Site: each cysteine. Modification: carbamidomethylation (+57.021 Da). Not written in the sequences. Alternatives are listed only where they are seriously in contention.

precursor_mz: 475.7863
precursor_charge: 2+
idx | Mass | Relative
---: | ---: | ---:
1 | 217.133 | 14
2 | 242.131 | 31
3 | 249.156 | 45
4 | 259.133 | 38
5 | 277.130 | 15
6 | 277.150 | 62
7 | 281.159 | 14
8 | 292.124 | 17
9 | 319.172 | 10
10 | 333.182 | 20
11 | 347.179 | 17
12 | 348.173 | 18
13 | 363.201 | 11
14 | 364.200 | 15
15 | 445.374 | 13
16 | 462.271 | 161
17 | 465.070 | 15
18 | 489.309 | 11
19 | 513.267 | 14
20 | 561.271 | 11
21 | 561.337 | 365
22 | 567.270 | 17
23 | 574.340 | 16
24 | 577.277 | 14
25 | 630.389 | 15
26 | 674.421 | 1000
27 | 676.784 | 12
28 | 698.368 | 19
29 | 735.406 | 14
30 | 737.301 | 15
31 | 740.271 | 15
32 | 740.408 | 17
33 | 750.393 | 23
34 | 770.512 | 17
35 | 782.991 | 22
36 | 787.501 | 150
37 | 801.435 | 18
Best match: YLLVVSTR
Match confidence: 99%
Modifications: none
Matched intensity: 79%
Backbone bonds with an ion: 5 of 7
Source protein: Protein phosphatase Slingshot homolog 3 (SSH3, Q8TE77)
Protein positions: 127-134
Species: Homo sapiens
Measured neutral mass: 949.558 Da
Assigned peaks:
249.156 → a(2)
277.150 → b(2)
363.201 → y(3)
462.271 → y(4)
489.309 → b(4)
561.337 → y(5)
674.421 → y(6)
787.501 → y(7)

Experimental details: Organism of origin: Homo sapiens. The proteins were cleaved with trypsin. Instrument: timsTOF Pro. Charge deconvolution was applied to those fragments whose charge was readable.